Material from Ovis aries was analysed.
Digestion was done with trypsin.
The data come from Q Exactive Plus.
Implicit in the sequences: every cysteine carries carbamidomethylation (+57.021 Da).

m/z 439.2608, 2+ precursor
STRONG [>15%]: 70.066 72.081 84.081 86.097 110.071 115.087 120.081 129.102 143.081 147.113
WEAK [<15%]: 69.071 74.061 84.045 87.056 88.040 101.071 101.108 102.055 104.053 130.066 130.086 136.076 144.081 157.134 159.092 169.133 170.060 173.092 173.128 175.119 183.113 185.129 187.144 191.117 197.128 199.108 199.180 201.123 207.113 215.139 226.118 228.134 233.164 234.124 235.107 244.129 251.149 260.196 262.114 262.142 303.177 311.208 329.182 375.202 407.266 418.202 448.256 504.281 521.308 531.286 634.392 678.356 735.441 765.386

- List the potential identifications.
  AATINFLK, probability 0.99

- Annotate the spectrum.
  imm. T at 74.06; imm. K-NH3 at 84.08; imm. L/I at 86.10; imm. N at 87.06; imm. K at 101.11; a(2) at 115.09; imm. F at 120.08; y(1)-H2O at 129.10; y(1)-NH3 at 130.09; b(2) at 143.08; y(1) at 147.11; internal-AT at 173.09; internal-TI-CO at 187.14; internal-TI-H2O at 197.13; internal-TI at 215.14; b(3)-H2O at 226.12; internal-IN at 228.13; b(3) at 244.13; y(2) at 260.20; internal-TIN at 329.18; internal-INF at 375.20; y(3) at 407.27; y(4)-NH3 at 504.28; y(4) at 521.31; y(5) at 634.39; y(6) at 735.44

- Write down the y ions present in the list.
  y1, y2, y3, y4, y5 and y6.